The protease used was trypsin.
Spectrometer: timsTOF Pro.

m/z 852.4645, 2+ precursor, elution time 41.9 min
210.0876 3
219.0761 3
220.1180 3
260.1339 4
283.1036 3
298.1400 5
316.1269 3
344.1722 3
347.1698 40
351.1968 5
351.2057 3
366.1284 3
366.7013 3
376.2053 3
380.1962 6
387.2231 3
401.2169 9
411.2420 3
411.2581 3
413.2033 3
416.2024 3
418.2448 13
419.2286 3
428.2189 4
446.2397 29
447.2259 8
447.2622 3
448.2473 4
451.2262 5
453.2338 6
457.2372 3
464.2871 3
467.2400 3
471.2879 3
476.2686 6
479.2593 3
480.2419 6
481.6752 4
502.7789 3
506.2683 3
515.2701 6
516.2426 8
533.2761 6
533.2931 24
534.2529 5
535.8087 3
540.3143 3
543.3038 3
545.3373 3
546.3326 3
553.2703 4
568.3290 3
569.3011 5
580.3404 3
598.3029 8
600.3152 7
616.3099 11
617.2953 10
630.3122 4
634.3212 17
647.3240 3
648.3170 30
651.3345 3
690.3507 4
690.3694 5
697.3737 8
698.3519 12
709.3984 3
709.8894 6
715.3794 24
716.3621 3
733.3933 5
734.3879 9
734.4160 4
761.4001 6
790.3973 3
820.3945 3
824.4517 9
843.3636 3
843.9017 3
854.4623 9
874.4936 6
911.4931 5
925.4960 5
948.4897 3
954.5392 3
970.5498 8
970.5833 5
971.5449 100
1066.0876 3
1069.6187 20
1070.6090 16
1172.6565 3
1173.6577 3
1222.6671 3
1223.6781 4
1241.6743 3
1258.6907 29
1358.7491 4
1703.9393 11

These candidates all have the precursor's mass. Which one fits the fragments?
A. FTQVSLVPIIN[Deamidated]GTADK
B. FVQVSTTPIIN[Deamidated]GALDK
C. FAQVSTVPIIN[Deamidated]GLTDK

The answer is C, FAQVSTVPIIN[Deamidated]GLTDK.

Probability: 99%
Peak annotations:
347.17: b3+
387.22: internal-VSTV
411.26: internal-TVPI
418.24: a4+
446.24: b4+
476.27: y4+
515.27: b5-H2O+
516.24: b5-NH3+
533.28: b5+
533.29: y5+
535.81: y10++
616.31: b6-H2O+
617.30: b6-NH3+
630.31: y6-H2O+
634.32: b6+
648.32: y6+
715.38: b7-H2O+
716.36: b7-NH3+
733.39: b7+
734.42: y14-H2O++
761.40: y7+
874.49: y8+
925.50: b9-H2O+
971.54: y9+
1070.61: y10+
1241.67: y12-NH3+
1258.69: y12+